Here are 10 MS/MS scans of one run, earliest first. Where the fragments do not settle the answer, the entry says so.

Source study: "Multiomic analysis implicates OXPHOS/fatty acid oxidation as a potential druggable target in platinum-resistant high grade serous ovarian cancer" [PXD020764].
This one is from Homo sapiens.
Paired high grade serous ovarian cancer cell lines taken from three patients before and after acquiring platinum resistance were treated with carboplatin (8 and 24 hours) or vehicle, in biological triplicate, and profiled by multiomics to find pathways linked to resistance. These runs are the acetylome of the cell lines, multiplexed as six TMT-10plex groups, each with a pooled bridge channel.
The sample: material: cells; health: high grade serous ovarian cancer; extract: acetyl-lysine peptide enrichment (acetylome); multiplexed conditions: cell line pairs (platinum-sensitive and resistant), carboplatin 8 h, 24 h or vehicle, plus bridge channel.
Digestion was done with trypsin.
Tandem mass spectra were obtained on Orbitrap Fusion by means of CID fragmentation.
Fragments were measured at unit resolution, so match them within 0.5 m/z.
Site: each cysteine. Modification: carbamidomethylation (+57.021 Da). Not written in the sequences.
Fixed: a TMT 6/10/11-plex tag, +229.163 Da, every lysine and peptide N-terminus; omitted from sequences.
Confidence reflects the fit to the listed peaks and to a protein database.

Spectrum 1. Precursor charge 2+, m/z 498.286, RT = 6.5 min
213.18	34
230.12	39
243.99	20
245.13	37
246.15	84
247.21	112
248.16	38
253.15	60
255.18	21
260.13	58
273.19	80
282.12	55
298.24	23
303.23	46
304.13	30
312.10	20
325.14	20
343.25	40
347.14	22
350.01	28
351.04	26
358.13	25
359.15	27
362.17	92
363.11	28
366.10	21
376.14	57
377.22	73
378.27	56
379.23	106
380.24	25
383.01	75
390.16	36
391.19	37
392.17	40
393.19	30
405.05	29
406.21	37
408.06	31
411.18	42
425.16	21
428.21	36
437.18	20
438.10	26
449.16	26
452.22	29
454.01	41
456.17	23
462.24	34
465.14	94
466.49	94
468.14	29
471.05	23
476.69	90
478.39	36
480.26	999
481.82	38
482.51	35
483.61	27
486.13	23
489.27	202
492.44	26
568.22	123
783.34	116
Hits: no reliable match
Neutral mass: 994.557 Da

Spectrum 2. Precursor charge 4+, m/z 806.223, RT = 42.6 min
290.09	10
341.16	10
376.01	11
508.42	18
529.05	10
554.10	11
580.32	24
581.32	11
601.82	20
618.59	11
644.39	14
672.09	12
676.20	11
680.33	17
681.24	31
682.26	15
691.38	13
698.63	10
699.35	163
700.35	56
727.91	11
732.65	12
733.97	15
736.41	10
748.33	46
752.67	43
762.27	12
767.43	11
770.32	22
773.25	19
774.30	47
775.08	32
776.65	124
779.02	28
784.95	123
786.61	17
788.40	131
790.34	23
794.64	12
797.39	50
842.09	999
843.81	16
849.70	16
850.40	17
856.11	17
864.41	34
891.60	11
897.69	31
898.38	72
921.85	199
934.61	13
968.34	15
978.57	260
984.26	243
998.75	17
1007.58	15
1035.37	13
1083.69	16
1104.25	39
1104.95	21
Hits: unidentified
Neutral mass: 3220.863 Da

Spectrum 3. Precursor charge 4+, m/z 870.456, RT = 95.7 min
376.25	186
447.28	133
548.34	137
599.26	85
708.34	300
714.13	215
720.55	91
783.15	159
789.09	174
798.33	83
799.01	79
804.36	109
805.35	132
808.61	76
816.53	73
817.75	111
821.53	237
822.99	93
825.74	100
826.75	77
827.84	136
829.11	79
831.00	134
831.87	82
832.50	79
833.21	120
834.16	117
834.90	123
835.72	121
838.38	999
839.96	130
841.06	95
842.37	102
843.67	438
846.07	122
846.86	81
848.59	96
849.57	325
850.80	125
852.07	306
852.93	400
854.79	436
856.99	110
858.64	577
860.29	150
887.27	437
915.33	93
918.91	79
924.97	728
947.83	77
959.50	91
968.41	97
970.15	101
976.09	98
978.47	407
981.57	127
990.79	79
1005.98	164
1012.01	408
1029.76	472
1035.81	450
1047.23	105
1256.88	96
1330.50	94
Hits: no reliable match
Neutral mass: 3477.795 Da

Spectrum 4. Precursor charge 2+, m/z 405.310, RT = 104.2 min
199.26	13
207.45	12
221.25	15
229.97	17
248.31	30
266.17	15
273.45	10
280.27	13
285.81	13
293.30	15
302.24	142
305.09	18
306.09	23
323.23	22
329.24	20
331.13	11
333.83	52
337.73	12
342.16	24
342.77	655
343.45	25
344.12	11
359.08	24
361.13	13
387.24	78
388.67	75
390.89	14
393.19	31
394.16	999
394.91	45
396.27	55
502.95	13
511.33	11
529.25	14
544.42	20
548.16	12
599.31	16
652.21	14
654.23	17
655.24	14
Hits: no confident match
Neutral mass: 808.605 Da

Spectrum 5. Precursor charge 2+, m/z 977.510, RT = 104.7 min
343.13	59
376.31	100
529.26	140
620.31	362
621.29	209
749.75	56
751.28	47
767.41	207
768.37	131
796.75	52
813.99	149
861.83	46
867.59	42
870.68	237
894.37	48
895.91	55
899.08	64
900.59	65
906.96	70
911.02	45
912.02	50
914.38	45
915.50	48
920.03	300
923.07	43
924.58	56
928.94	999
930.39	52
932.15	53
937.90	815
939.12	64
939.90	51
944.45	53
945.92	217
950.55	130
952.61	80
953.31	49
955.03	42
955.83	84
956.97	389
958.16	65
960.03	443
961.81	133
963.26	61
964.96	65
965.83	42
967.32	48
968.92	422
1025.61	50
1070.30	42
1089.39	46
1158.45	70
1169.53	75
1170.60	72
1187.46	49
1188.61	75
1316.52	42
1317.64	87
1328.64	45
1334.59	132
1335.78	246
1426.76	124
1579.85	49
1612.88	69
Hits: no peptide assigned
Neutral mass: 1953.005 Da

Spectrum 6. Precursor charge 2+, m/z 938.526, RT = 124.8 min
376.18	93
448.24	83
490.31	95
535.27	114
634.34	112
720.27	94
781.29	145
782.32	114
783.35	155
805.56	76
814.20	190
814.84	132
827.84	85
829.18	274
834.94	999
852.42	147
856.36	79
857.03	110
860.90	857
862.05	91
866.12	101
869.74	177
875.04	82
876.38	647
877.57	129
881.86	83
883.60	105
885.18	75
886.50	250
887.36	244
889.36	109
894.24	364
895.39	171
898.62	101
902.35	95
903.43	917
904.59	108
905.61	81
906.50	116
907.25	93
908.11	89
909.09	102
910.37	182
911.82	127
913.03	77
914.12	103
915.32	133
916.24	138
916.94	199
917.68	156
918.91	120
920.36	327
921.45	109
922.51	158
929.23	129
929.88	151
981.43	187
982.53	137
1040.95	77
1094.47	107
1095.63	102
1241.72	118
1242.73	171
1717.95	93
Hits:
#1 AFSVFLFNTENK isolated at M+1 (0.90)
Modified residues: only the fixed ones
Neutral mass: 1875.037 Da (M+1 peak)
Labelled peaks: 376.18 (y1), 490.31 (y2), 720.27 (y4), 981.43 (y6), 1094.47 (y7), 1241.72 (y8), 448.24 (b2), 535.27 (b3), 634.34 (b4), 781.29 (b5), 894.24 (b6), 876.38 (b6-H2O), 929.23 (parent-H2O^2), 877.57 (b6-H2O+i), 895.39 (b6+i), 982.53 (y6+i)

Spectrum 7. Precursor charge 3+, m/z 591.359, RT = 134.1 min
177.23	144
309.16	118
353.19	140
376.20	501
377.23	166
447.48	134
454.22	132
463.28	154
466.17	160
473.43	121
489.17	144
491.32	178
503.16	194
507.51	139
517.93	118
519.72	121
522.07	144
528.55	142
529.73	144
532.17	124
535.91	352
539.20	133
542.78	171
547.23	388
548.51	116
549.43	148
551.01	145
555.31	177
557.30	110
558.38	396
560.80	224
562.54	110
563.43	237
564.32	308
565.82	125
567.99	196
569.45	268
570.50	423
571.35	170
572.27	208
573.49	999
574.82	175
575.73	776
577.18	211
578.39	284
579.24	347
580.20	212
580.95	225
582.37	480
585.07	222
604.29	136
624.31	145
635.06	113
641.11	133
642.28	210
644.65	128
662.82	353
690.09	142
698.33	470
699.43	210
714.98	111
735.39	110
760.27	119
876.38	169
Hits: no reliable match
Neutral mass: 1771.055 Da

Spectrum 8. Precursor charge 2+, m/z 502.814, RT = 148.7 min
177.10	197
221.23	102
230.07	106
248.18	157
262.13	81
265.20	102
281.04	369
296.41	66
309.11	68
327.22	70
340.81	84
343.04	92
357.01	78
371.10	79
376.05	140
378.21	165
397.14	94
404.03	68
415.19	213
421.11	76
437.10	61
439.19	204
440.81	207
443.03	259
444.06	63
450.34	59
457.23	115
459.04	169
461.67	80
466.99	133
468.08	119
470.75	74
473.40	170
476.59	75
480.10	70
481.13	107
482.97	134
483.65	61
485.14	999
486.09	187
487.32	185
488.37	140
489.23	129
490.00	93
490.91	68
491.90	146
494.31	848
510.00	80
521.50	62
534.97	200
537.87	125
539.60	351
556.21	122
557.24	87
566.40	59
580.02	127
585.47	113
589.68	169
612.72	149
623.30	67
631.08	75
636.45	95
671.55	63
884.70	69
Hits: no peptide assigned
Neutral mass: 1003.613 Da

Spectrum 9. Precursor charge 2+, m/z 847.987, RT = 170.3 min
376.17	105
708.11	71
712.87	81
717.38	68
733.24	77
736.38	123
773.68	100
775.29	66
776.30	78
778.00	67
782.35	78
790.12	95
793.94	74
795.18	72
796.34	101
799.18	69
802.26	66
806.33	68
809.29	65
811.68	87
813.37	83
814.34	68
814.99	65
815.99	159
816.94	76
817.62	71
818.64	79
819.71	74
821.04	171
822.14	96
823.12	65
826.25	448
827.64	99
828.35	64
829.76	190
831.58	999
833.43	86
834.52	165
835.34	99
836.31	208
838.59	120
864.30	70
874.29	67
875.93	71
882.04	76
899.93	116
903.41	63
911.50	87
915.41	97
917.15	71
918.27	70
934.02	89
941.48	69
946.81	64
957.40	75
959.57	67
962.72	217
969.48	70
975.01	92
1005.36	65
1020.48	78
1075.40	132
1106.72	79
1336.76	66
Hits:
#1 ETEFLLIQIFGR (0.45)
Neutral mass: 1693.959 Da
Labelled peaks: 959.57 (y8), 1106.72 (y9), 1336.76 (y11), 736.38 (b4), 962.72 (b6), 1075.40 (b7), 831.58 (b5-H2O)

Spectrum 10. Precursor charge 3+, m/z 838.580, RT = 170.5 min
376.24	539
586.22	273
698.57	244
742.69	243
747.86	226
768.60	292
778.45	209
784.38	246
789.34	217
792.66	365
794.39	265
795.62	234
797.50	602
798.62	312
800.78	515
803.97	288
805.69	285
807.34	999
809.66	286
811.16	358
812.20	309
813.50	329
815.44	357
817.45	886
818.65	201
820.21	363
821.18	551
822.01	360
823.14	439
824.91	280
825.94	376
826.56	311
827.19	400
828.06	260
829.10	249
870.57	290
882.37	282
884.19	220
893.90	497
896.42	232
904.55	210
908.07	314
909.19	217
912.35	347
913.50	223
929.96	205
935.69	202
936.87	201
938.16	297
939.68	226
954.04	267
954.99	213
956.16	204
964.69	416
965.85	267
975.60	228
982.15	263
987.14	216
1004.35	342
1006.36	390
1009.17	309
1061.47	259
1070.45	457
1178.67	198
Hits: no confident match
Neutral mass: 2512.718 Da